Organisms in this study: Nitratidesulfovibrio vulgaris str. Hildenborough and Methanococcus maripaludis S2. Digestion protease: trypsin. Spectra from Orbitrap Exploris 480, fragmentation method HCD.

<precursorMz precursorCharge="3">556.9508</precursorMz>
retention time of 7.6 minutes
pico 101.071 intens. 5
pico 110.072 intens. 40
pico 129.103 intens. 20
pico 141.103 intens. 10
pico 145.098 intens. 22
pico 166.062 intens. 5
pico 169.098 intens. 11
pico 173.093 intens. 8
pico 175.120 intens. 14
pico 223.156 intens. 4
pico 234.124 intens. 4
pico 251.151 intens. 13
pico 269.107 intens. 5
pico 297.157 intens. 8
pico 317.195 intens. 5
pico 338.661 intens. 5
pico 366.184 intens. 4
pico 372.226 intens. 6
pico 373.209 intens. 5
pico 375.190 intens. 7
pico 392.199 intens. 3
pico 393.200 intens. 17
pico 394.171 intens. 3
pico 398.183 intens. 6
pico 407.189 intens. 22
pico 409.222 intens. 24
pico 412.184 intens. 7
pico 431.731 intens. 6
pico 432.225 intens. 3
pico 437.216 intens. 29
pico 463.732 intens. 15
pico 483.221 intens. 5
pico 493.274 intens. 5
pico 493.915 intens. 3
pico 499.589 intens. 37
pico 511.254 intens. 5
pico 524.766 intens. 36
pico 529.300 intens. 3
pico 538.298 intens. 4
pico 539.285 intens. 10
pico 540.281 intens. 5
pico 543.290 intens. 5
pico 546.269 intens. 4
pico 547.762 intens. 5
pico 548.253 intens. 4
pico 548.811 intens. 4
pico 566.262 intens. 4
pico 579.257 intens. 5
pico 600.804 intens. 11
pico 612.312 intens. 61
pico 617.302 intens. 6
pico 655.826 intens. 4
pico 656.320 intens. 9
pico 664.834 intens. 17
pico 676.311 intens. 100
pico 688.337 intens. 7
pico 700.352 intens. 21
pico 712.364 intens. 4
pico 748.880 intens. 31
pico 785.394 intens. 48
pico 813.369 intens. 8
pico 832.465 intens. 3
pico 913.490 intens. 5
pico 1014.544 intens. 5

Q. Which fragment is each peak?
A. y1 (175.120) | y3 (317.195) | y4 (432.225) | y5 (546.269) | y6 (617.302) | y7 (688.337) | y8 (785.394) | y8^2 (393.200) | y9 (913.490) | y10 (1014.544) | y11^2 (543.290) | y12^2 (600.804) | y13^2 (664.834) | y14^2 (700.352) | y15^2 (748.880) | y15^3 (499.589) | b2 (173.093) | y13-H2O^2 (655.826) | y13-NH3^2 (656.320) | b6-H2O (566.262) | a2 (145.098) | int. PAQ (297.157) | int. PAQD (412.184) | int. PAQDA (483.221) | imm. Q (101.071)

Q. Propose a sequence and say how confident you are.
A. TAPAQDATKPAANDAAR
Confidence in the match: confident, 99%